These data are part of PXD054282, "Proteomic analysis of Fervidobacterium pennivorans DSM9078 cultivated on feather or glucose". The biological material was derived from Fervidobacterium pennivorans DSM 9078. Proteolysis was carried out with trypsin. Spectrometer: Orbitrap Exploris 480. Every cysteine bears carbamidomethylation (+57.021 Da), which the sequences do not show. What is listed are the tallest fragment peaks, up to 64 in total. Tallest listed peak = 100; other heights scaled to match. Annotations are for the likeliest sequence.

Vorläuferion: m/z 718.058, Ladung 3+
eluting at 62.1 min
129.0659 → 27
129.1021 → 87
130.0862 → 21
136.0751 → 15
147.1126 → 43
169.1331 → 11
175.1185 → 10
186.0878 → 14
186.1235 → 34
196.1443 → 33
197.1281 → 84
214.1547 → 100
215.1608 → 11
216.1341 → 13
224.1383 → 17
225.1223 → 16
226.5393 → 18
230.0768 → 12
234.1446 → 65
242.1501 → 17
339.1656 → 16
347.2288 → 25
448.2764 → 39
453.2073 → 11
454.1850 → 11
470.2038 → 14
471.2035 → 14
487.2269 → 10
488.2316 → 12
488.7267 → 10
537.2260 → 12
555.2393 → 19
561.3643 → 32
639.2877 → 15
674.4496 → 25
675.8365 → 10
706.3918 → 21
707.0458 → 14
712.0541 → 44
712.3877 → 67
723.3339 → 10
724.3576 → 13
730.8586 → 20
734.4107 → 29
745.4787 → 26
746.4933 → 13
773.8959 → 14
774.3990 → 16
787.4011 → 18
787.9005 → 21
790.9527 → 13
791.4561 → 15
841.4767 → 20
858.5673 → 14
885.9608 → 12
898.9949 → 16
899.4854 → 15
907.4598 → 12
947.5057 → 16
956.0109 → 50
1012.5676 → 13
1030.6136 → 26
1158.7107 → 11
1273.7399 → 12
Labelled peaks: y1-H2O+ at 129.10, y1-NH3+ at 130.09, y1+ at 147.11, int. KG at 186.12, a2+ at 214.15, a2+ 13C at 215.16, y2-H2O+ at 216.13, b2-H2O+ at 224.14, b2-NH3+ at 225.12, int. ND at 230.08, y2+ at 234.14, b2+ at 242.15, b3-NH3+ at 339.17, y3+ at 347.23, y4+ at 448.28, b4-H2O+ at 453.21, b9-H2O++ at 488.73, b5-NH3+ at 555.24, y5+ at 561.36, b12-NH3++ at 639.29, y6+ at 674.45, precursor-H2O+++ at 712.05, precursor-NH3+++ at 712.39, b7-H2O+ at 724.36, b14-H2O++ at 730.86, y14++ at 734.41, y7+ at 745.48, b15-H2O++ at 787.40, b15-NH3++ at 787.90, y15++ at 790.95, y15++ 13C at 791.46, y16++ at 841.48, y8+ at 858.57, y17++ at 898.99, y18-NH3++ at 947.51, y18++ at 956.01, y10+ at 1030.61, y11+ at 1158.71, y12+ at 1273.74
Plausible peptides:
  QINDTLGHDKGDLAIITLSK, probability 0.99
Modified residues: none
Intensity explained: 71%
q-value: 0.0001
Protein match: PAS domain S-box/diguanylate cyclase (GGDEF) domain-containing protein (Ferpe_1131, H9UCI9)
Residues: 405-424
Observed mass: 2151.152 Da